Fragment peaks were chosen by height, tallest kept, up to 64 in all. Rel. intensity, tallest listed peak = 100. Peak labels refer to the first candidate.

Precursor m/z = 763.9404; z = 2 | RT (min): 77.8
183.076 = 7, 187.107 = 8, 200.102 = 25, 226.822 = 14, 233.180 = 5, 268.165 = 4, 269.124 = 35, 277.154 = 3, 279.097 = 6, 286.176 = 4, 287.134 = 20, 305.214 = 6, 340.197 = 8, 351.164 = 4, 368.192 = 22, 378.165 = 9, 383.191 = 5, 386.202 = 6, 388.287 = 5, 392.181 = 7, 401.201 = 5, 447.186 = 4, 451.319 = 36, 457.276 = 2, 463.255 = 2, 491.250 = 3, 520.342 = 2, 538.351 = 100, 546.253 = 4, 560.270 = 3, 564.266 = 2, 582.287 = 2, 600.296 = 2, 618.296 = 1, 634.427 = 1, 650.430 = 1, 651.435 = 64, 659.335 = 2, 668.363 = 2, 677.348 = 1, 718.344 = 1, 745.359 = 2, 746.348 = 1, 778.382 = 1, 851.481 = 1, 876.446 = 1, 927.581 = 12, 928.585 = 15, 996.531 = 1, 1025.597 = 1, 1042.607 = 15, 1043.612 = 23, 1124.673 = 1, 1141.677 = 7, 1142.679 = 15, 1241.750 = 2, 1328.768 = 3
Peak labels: 183.08 b2-NH3; 187.11 internal SV; 200.10 b2; 268.17 internal SVV-H2O; 269.12 b3-H2O; 277.15 internal YL; 279.10 internal DY; 286.18 internal SVV; 287.13 b3; 305.21 tag ion; 368.19 b4-H2O; 378.17 internal VDY; 386.20 b4; 392.18 internal DYL; 401.20 internal SVVD; 451.32 y1; 491.25 internal VDYL; 520.34 y2-H2O; 538.35 y2; 582.29 b6-H2O; 600.30 b6; 651.44 y3; 876.45 b8; 927.58 y5; 1042.61 y6; 1141.68 y7
Top hit: AQSVVDYLISK[TMTpro]
ID confidence: 99%
Could also be: none in contention
Molecular formula: C63[13C]7H116N14[15N]2O21
Residues whose order the peaks leave open: A1-Q2, Y7-L8

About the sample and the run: Proteins were digested with trypsin. The mass spectrometer was Orbitrap Fusion Lumos.